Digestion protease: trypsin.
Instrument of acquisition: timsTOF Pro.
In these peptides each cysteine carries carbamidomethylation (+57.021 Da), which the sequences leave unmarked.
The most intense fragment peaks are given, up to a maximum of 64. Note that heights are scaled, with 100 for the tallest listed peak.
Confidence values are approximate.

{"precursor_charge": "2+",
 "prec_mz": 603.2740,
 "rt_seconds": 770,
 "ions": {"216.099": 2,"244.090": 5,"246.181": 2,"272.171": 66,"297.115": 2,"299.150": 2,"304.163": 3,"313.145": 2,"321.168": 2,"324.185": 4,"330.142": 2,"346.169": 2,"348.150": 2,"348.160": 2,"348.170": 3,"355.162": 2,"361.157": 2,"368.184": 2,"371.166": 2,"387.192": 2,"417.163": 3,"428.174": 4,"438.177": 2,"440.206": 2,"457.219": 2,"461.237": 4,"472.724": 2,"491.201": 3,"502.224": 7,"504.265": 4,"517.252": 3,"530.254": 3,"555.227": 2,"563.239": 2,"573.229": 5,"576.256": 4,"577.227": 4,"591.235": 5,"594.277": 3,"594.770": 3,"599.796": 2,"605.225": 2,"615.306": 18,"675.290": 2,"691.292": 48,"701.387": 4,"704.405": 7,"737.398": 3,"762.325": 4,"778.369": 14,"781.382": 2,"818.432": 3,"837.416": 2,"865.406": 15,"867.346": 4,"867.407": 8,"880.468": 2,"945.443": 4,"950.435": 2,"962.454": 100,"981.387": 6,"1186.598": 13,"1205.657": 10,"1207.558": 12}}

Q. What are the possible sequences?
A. N[Deamidated]GAPSYLDDPR
Assignment confidence: 98%
Other candidates: none close

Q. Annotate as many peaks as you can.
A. 216.099 (a3), 244.090 (b3), 272.171 (y2), 299.150 (y5-H2O²⁺), 387.192 (y3), 428.174 (b5), 461.237 (int PSYL), 472.724 (y8-H2O²⁺), 502.224 (y4), 517.252 (y9²⁺), 573.229 (b6-H2O), 591.235 (b6), 594.277 (parent-H2O²⁺), 594.770 (parent-NH3²⁺), 615.306 (y5), 691.292 (int PSYLDD), 778.369 (y6), 865.406 (y7), 945.443 (y8-NH3), 962.454 (y8)

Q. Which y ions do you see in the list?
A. y2, y3, y4, y5, y6, y7, y8 and y9.

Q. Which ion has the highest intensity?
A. Peak m/z 962.454 -> y8: the last 8 residues (PSYLDDPR), charge 1+.

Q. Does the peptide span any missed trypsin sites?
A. No site was missed.